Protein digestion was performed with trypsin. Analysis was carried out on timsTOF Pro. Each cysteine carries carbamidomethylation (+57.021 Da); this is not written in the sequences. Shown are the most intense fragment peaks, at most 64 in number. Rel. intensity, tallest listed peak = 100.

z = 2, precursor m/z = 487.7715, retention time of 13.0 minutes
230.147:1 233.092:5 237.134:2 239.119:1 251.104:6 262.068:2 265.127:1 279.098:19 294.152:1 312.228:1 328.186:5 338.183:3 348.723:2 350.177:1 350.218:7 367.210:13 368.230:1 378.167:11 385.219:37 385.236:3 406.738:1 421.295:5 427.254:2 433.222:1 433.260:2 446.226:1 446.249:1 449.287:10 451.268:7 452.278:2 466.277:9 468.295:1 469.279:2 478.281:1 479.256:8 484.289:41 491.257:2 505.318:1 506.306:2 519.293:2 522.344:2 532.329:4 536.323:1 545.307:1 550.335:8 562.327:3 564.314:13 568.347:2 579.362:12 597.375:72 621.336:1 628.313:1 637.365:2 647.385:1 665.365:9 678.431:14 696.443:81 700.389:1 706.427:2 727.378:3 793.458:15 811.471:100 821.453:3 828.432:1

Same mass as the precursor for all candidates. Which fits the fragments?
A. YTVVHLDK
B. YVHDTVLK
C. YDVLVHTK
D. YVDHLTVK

The answer is C.

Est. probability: 99%
Interpreted peaks:
230.147 → y2-18
237.134 → int. VH
251.104 → a2
279.098 → b2
312.228 → int. VLV
328.186 → int. DVL
338.183 → int. VHT
348.723 → y6^2
350.177 → a3
350.218 → int. LVH
367.210 → y3-18
378.167 → b3
385.219 → y3
427.254 → int. DVLV
449.287 → int. VLVH
451.268 → int. LVHT
466.277 → y4-18
479.256 → prec-17^2
484.289 → y4
491.257 → b4
579.362 → y5-18
597.375 → y5
678.431 → y6-18
696.443 → y6
727.378 → b6
793.458 → y7-18
811.471 → y7
828.432 → b7